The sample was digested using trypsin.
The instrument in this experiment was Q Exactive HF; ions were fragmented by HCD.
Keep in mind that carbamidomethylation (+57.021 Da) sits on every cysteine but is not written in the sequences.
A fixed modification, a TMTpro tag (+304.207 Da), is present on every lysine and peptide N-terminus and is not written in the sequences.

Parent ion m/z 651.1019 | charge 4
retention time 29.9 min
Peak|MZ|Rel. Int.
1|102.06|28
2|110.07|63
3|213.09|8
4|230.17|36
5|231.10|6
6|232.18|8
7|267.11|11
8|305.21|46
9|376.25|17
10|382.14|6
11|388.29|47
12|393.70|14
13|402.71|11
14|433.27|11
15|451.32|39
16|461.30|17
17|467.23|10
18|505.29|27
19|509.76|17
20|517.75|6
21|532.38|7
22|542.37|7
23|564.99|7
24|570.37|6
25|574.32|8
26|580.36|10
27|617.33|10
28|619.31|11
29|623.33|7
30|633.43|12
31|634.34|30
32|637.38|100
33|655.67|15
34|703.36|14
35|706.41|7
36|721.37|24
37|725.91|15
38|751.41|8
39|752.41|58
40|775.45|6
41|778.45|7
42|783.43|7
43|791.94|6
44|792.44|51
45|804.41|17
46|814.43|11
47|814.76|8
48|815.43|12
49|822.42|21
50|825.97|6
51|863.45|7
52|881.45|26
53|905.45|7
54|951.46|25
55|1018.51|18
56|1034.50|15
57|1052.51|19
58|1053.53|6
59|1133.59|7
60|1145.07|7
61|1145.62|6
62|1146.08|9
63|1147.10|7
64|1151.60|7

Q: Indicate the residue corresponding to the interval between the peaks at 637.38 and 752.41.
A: Observed difference: 115.03. Matching residue: asparagine (N) with deamidation. Residue mass: 115.03.

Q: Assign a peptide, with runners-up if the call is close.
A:
* AEESTETVKHEN[+0.9840]GEK, probability 99%

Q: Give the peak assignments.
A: 451.32 = y1, 580.36 = y2, 637.38 = y3, 752.41 = y4, 881.45 = y5, 1018.51 = y6, 509.76 = y6++, 725.91 = y7++, 775.45 = y8++, 825.97 = y9++, 376.25 = b1, 505.29 = b2, 634.34 = b3, 721.37 = b4, 822.42 = b5, 951.46 = b6, 1052.51 = b7, 792.44 = b9++, 574.32 = b10+++, 617.33 = b11+++, 655.67 = b12+++, 863.45 = y5-H2O, 703.36 = b4-H2O, 804.41 = b5-H2O, 1034.50 = b7-H2O, 213.09 = internal TE-H2O, 231.10 = internal TE, 267.11 = internal HE, 382.14 = internal HEN[+0.9840], 532.38 = internal VK, 542.37 = internal KH-CO, 570.37 = internal KH, 633.43 = internal TVK, 102.06 = Imm-E, 110.07 = Imm-H, 305.21 = cleaved tag

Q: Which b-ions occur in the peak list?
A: b1, b2, b3, b4, b5, b6, b7, b9, b10, b11 and b12.